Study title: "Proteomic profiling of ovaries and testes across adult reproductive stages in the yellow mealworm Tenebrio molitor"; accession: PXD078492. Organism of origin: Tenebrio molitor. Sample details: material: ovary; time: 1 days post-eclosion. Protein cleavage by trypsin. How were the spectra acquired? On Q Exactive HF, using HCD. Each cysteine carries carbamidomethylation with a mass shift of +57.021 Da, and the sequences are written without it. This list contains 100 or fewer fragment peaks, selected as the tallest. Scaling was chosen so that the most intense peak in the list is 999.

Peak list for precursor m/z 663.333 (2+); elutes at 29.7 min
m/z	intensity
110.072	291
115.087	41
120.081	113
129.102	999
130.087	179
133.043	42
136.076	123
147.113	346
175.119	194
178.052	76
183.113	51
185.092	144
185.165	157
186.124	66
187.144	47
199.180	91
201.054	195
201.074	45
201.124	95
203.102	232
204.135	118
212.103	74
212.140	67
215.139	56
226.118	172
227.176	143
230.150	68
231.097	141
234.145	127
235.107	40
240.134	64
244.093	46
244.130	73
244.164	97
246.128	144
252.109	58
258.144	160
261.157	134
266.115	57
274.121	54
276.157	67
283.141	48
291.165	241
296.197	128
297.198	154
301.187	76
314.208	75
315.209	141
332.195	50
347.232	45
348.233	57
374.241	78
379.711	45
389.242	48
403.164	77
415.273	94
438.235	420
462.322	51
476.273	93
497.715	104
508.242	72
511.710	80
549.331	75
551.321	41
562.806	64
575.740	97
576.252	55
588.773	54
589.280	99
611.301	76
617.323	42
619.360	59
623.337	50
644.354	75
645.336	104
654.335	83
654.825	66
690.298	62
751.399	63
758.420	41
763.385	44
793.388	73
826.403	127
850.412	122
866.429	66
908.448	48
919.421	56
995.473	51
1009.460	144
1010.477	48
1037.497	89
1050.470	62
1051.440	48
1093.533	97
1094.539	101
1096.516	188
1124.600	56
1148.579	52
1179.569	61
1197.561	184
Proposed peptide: KTTEDQFSLEK, 0.99
PTMs: none | Theoretical neutral mass: 1324.6511 Da | Intensity explained: 28% | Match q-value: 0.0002 | From protein: PH domain-containing protein (GEV33_004640, A0A8J6HR49)
Ion assignments: [(120.08, "imm F"), (129.10, "y1-H2O+"), (130.09, "y1-NH3+"), (147.11, "y1+"), (212.14, "b2-H2O+"), (230.15, "b2+"), (258.14, "y2-H2O+"), (276.16, "y2+"), (389.24, "y3+"), (476.27, "y4+"), (623.34, "y5+"), (654.34, "precursor-H2O++"), (654.83, "precursor-NH3++"), (751.40, "y6+"), (866.43, "y7+"), (919.42, "b8-H2O+"), (995.47, "y8+"), (1096.52, "y9+"), (1179.57, "b10+"), (1197.56, "y10+")]